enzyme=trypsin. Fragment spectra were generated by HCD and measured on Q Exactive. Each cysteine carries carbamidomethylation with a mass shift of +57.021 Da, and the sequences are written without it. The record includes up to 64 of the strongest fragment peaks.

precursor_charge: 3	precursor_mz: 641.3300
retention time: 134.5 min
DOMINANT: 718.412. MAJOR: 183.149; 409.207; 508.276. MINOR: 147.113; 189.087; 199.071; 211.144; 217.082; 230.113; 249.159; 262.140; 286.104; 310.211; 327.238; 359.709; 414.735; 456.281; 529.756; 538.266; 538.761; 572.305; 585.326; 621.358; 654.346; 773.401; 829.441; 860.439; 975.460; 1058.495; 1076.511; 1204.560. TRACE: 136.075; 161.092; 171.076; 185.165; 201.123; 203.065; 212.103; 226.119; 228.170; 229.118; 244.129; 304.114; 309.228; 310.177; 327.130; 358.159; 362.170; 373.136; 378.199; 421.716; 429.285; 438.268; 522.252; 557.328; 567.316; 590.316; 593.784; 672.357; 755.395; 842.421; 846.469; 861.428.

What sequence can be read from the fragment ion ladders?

Neutral precursor mass: 1920.968 Da, from m/z 641.3300 at charge 3+.

y ladder as read from the C-terminus, with water plus a proton (19.018) as the base:
y1 147.113: +128.095 = K
y2 262.140: +115.027 = D
y3 409.207: +147.067 = F
y4 508.276: +99.069 = V
y5 621.358: +113.082 = L/I
y6 718.412: +97.054 = P
y7 846.469: +128.057 = Q
Delta (MH+ - last y): 1075.51 = an unread stretch

b series | from N-terminus | start H+ (1.007):
b2 228.170: +227.163 = tentatively K + V, order unknown
b3 327.238: +99.068 = V
b4 456.281: +129.043 = E
b5 585.326: +129.045 = E
b6 672.357: +87.031 = S
b7 773.401: +101.044 = T
b8 860.439: +87.038 = S
b9 975.460: +115.021 = D
b10 1076.511: +101.051 = T
b11 1204.560: +128.049 = Q

Result: [227.163]VEESTSDTQPLVFDK, incomplete where a mass is shown. Mass does not tell L from I, so L stands for either.

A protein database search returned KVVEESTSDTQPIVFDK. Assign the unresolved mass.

- KV: calculated 227.163, observed 227.163
Peptide mass: 1920.968 Da (calculated).

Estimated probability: 0.99
Ion assignments: 147.113 [y1] | 262.140 [y2] | 409.207 [y3] | 508.276 [y4] | 621.358 [y5] | 718.412 [y6] | 359.709 [y6²⁺] | 846.469 [y7] | 228.170 [b2] | 327.238 [b3] | 456.281 [b4] | 585.326 [b5] | 672.357 [b6] | 773.401 [b7] | 860.439 [b8] | 975.460 [b9] | 1076.511 [b10] | 538.761 [b10²⁺] | 1204.560 [b11] | 244.129 [y2-H2O] | 829.441 [y7-NH3] | 414.735 [y7-H2O²⁺] | 211.144 [b2-NH3] | 309.228 [b3-H2O] | 310.211 [b3-NH3] | 438.268 [b4-H2O] | 567.316 [b5-H2O] | 654.346 [b6-H2O] | 755.395 [b7-H2O] | 378.199 [b7-H2O²⁺] | 842.421 [b8-H2O] | 421.716 [b8-H2O²⁺] | 1058.495 [b10-H2O] | 529.756 [b10-H2O²⁺] | 593.784 [b11-H2O²⁺] | 557.328 [a5] | 161.092 [int. ST-CO] | 171.076 [int. ST-H2O] | 189.087 [int. ST] | 199.071 [int. ES-H2O] | 201.123 [int. VE-CO] | 203.065 [int. SD] | 212.103 [int. TQ-H2O] | 217.082 [int. ES] | 226.119 [int. QP] | 229.118 [int. VE] | 230.113 [int. TQ] | 286.104 [int. TSD-H2O] | 304.114 [int. TSD] | 358.159 [int. VEE] | 362.170 [int. VFD] | 572.305 [int. PIVFD]